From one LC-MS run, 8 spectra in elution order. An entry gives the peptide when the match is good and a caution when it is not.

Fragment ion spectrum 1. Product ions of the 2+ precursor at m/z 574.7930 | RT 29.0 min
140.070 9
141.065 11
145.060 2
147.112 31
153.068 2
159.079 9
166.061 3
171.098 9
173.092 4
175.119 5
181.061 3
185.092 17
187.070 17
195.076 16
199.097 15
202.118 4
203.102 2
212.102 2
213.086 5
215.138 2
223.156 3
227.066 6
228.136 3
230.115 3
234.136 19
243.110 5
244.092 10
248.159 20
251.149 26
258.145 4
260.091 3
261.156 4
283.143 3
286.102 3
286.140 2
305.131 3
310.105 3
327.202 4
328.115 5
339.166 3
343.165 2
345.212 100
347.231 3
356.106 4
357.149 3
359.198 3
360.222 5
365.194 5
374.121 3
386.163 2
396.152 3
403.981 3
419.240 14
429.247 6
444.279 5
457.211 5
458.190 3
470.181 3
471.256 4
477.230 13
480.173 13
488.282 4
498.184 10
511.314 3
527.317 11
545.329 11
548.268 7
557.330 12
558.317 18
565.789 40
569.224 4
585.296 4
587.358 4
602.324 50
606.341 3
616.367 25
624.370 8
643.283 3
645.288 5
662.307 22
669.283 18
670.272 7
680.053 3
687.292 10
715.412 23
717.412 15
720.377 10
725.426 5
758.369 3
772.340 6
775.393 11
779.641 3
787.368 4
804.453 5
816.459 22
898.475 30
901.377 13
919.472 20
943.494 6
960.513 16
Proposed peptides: {"QTDSTATVPTK": "99%"}
Intensity explained: 32%; Bond coverage: 9 of 10
Peak assignments: y(1) 147.11 | a(2) 202.12 | b(2)-H2O 212.10 | b(2)-NH3 213.09 | b(2) 230.12 | y(2) 248.16 | y(3)-H2O 327.20 | b(3)-NH3 328.12 | y(3) 345.21 | y(4) 444.28 | y(5)-H2O 527.32 | y(5) 545.33 | prec-H2O(2+) 565.79 | y(6) 616.37 | b(7)-H2O 687.29 | y(7) 717.41 | y(8) 804.45 | y(9) 919.47

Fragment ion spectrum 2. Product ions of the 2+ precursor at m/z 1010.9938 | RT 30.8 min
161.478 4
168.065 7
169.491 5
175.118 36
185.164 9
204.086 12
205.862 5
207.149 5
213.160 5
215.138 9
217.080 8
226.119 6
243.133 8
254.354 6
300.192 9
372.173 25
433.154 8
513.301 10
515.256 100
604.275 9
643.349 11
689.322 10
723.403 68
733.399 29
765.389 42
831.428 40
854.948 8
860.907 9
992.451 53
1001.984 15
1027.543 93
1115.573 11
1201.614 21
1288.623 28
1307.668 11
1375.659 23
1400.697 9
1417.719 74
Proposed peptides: {"VISETDSSSSPVSTKPQDR selected as M+1": "99%"}
Intensity explained: 48%; Bond coverage: 9 of 18
Peak assignments: y(1) 175.12 | a(2) 185.16 | b(2) 213.16 | SE internal 217.08 | PQ internal 226.12 | b(3) 300.19 | SETD internal 433.15 | PVSTK internal 513.30 | y(4) 515.26 | y(5) 643.35 | y(7) 831.43 | y(16)(2+) 860.91 | prec-NH3(2+) 1001.98 | y(9) 1027.54 | y(11) 1201.61 | y(13) 1375.66

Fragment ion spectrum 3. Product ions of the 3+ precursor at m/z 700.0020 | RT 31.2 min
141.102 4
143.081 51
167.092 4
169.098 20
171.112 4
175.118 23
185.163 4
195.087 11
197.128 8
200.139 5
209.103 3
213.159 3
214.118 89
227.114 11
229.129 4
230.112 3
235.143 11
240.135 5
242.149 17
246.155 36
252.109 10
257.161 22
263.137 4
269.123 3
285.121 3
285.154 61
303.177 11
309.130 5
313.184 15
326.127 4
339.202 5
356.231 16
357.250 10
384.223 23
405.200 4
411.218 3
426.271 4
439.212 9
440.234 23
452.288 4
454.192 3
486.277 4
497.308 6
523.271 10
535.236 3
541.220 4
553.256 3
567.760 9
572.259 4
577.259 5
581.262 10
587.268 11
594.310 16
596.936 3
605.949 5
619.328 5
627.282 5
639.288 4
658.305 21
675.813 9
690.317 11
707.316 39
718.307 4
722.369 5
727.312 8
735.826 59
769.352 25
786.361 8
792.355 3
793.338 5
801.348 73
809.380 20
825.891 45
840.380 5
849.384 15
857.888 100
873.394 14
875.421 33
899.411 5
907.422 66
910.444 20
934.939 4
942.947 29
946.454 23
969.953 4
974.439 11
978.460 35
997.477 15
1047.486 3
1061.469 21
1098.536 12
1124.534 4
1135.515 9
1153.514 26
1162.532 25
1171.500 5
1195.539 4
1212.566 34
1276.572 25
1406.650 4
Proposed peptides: {"AAAAVLMGHNTSTSQAM[+15.9949]HQR": "99%"}
Intensity explained: 78%; Bond coverage: 18 of 19
Peak assignments: b(2) 143.08 | GH-CO internal 167.09 | AV internal 171.11 | y(1) 175.12 | VL-CO internal 185.16 | GH internal 195.09 | VL internal 213.16 | b(3) 214.12 | AAV internal 242.15 | HN internal 252.11 | a(4) 257.16 | b(4) 285.15 | y(2) 303.18 | GHN internal 309.13 | AAAV internal 313.18 | MGH internal 326.13 | a(5) 356.23 | b(5) 384.22 | LMGH internal 439.21 | y(3) 440.23 | b(6) 497.31 | y(4)-CH4SO 523.27 | y(4) 587.27 | y(5)-CH4SO 594.31 | y(5) 658.31 | y(12)(2+) 707.32 | y(6)-CH4SO 722.37 | y(13)-NH3(2+) 727.31 | y(13)(2+) 735.83 | y(14)-CH4SO(2+) 769.35 | y(6) 786.36 | y(14)(2+) 801.35 | y(15)-CH4SO(2+) 825.89 | y(15)-NH3(2+) 849.38 | y(15)(2+) 857.89 | y(7) 873.39 | y(16)-CH4SO(2+) 875.42 | y(16)(2+) 907.42 | y(8)-CH4SO 910.44 | y(17)(2+) 942.95 | y(18)-CH4SO(2+) 946.45 | y(18)-NH3(2+) 969.95 | y(8) 974.44 | y(18)(2+) 978.46 | y(9)-CH4SO 997.48 | y(9) 1061.47 | b(12) 1124.53 | y(10) 1162.53 | y(11)-CH4SO 1212.57 | y(11) 1276.57 | y(13)-CH4SO 1406.65

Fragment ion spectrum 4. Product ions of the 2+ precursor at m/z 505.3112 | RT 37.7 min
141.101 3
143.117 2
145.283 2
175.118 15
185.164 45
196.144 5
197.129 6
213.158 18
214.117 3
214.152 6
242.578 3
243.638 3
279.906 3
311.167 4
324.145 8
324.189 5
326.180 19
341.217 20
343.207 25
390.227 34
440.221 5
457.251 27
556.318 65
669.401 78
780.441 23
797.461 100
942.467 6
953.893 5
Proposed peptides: {"LVQIVNPAR": "99%"}
Intensity explained: 79%; Bond coverage: 6 of 8
Peak assignments: y(1) 175.12 | a(2) 185.16 | b(2) 213.16 | VN internal 214.12 | b(3)-NH3 324.19 | y(3)-NH3 326.18 | b(3) 341.22 | y(3) 343.21 | y(4)-NH3 440.22 | y(4) 457.25 | y(5) 556.32 | y(6) 669.40 | y(7) 797.46

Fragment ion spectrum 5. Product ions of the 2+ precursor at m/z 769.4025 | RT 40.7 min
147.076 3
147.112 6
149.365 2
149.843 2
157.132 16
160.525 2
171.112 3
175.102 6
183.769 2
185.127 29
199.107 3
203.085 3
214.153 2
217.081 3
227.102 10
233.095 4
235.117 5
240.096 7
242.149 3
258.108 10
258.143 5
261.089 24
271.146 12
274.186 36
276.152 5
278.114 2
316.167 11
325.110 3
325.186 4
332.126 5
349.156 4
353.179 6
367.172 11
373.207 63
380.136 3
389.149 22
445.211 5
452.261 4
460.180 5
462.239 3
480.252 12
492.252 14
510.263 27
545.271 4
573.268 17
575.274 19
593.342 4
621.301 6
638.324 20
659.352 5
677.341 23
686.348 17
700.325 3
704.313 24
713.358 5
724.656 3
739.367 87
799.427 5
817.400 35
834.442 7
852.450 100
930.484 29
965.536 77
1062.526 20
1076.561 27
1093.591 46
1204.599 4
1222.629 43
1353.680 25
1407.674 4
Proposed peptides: {"LAMEQLLTQHPEK": "99%"}
Intensity explained: 76%; Bond coverage: 11 of 12; Organism: Arabidopsis thaliana
Peak assignments: y(1) 147.11 | a(2) 157.13 | b(2) 185.13 | PE-CO internal 199.11 | AM internal 203.09 | QL-CO internal 214.15 | PE internal 227.10 | ME-CO internal 233.10 | HP internal 235.12 | EQ-H2O internal 240.10 | QL internal 242.15 | EQ internal 258.11 | y(2)-H2O 258.14 | ME internal 261.09 | y(2) 276.15 | b(3) 316.17 | AME internal 332.13 | TQH internal 367.17 | y(3) 373.21 | MEQ internal 389.15 | b(4) 445.21 | AMEQ internal 460.18 | LTQH internal 480.25 | y(4)-H2O 492.25 | y(4) 510.26 | a(5) 545.27 | b(5) 573.27 | y(5)-NH3 621.30 | y(5) 638.32 | y(11)(2+) 677.34 | b(6) 686.35 | y(6) 739.37 | b(7) 799.43 | y(7)-H2O 834.44 | y(7) 852.45 | y(8) 965.54 | y(9)-NH3 1076.56 | y(9) 1093.59 | y(10) 1222.63 | y(11) 1353.68 | y(12)-NH3 1407.67

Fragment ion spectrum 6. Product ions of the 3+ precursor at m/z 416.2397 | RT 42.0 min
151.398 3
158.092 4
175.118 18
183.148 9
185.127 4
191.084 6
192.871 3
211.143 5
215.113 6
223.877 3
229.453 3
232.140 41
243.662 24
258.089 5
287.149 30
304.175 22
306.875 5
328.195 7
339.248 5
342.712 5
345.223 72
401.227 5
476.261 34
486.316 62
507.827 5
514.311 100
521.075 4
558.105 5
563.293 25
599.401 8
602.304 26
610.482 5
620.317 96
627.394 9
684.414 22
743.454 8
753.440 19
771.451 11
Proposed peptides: {"FRPILGSMLGR": "99%"}
Intensity explained: 89%; Bond coverage: 9 of 10; Organism: Arabidopsis thaliana
Peak assignments: y(1)-NH3 158.09 | y(1) 175.12 | PI-CO internal 183.15 | PI internal 211.14 | y(2)-NH3 215.11 | y(2) 232.14 | b(2)-NH3 287.15 | b(2) 304.18 | y(3)-NH3 328.20 | b(6)(2+) 342.71 | y(3) 345.22 | b(3) 401.23 | y(4) 476.26 | a(4) 486.32 | b(4) 514.31 | y(5) 563.29 | a(5) 599.40 | y(6)-H2O 602.30 | y(6) 620.32 | b(5) 627.39 | b(6) 684.41 | a(7) 743.45 | b(7)-H2O 753.44 | b(7) 771.45

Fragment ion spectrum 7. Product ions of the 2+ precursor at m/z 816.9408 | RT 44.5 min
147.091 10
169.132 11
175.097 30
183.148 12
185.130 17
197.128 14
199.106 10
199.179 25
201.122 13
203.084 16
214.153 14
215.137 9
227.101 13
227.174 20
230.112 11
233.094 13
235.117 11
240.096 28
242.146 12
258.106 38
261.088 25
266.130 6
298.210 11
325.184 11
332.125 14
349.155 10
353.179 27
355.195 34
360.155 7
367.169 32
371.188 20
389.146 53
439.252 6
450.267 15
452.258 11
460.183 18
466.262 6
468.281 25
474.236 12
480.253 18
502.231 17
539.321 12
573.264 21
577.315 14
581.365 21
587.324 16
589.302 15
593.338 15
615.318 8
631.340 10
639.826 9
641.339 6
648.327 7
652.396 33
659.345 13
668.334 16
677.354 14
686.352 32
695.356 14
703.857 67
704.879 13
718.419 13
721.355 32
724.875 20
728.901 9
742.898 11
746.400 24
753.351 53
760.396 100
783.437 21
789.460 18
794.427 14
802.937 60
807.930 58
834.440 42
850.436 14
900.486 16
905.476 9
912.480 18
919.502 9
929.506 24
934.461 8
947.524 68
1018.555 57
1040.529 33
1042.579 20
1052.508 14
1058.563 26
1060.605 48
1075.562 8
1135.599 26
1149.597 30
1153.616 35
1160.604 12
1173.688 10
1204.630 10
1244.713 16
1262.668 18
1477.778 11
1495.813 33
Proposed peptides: {"LLAMEQLLTQHPE[-18.0106]K": "60%", "something unlisted": "40%"}
Peak assignments: a(2) 199.18 | b(2) 227.17 | b(3) 298.21 | AME internal 332.13 | EQL-H2O internal 353.18 | y(3) 355.20 | TQH internal 367.17 | EQL internal 371.19 | MEQ internal 389.15 | AMEQ internal 460.18 | LTQH internal 480.25 | MEQL internal 502.23 | y(11)(2+) 668.33 | b(6) 686.35 | y(12)(2+) 703.86 | y(6) 721.36 | y(13)(2+) 760.40 | prec-H2O(2+) 807.93 | y(7) 834.44 | y(8)-H2O 929.51 | y(8) 947.52 | y(9)-NH3 1058.56 | y(10) 1204.63

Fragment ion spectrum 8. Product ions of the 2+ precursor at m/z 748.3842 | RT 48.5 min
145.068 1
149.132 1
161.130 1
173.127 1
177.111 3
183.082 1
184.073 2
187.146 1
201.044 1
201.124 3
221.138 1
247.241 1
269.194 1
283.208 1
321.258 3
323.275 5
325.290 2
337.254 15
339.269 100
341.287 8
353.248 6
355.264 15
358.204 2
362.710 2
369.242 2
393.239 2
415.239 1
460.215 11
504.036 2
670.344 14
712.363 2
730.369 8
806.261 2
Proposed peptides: unidentified

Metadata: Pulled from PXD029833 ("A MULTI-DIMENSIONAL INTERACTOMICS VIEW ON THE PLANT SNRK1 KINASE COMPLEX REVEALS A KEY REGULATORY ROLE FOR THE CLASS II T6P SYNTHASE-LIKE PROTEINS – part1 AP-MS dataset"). The sample originates from Arabidopsis thaliana. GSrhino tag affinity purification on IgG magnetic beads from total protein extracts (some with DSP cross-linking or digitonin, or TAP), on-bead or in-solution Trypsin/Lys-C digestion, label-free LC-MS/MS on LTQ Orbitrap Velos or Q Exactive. Protein digestion was performed with trypsin.